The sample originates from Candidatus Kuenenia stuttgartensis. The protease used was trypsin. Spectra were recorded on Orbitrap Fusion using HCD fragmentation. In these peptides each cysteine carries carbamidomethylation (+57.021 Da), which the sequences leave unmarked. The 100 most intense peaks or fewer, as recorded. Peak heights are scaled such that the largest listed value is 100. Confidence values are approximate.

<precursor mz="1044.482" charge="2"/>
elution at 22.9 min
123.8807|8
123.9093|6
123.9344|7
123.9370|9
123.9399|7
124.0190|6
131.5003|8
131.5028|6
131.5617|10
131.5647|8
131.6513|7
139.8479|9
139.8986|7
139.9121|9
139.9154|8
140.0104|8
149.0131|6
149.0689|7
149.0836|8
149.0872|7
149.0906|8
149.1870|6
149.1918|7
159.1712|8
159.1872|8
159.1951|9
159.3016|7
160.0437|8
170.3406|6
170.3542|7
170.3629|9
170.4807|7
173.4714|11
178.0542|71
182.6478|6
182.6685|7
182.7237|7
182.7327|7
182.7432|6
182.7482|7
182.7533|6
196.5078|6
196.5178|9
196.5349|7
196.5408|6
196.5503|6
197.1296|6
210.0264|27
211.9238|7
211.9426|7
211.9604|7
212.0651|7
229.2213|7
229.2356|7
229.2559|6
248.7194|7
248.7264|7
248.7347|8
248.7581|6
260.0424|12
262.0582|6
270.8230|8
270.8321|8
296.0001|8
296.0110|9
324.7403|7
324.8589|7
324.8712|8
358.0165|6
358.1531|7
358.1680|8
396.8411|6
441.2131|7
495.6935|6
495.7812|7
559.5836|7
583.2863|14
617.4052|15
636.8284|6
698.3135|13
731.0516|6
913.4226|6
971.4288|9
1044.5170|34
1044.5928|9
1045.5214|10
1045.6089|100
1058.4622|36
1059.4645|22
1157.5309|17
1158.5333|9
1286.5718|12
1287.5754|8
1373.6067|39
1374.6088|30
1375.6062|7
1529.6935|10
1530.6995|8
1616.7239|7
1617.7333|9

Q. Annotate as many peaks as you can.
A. 583.2863 y5, 698.3135 y6, 971.4288 y8, 1058.4622 y9, 1157.5309 y10, 1286.5718 y11, 1373.6067 y12, 1529.6935 y14, 1616.7239 y15, 197.1296 b2-H2O, 913.4226 b10-H2O, 1059.4645 y9 M+1, 1158.5333 y10 M+1, 1287.5754 y11 M+1, 1374.6088 y12 M+1, 1375.6062 y12 M+2, 1530.6995 y14 M+1, 1617.7333 y15 M+1

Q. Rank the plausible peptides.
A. LTAGESGVSEVSCIDTSGYR
ID confidence: almost certain